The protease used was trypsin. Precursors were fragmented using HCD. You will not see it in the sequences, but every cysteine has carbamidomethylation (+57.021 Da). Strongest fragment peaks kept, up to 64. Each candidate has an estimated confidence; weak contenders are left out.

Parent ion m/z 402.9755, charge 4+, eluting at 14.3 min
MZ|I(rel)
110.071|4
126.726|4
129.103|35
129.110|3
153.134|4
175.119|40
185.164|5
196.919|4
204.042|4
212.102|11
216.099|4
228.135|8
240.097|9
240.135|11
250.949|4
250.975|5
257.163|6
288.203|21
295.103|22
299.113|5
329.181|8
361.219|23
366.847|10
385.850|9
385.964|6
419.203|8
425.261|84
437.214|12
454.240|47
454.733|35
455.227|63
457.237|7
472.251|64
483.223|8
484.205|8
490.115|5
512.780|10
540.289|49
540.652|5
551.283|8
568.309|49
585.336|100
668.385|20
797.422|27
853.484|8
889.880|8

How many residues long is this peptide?
13 amino acid residues.

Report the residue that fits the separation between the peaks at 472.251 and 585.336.
Here the gap is 113.085, a match for leucine or isoleucine (L/I) with its residue mass of 113.084.

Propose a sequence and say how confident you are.
KQSQLVQEKDHLR
Match confidence: firm, 99%
Not ruled out: -

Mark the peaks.
y1 +R at 175.119 | y2 +L at 288.203 | y3 +H at 425.261 | y4 +D at 540.289 | y5 +K at 668.385 | y6 +E at 797.422 | y8 2+ +VQ at 512.780 | b2 +KQ at 257.163 | b4 +SQ at 472.251 | b5 +L at 585.336 | y7-NH3 2+ at 454.733 | b2-NH3 at 240.135 | b4-H2O at 454.240 | b4-NH3 at 455.227 | b5-NH3 at 568.309 | int. QS at 216.099 | int. VQ at 228.135 | int. SQL at 329.181 | int. QSQL at 457.237 | immonium H at 110.071

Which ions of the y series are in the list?
y1, y2, y3, y4, y5, y6 and y8.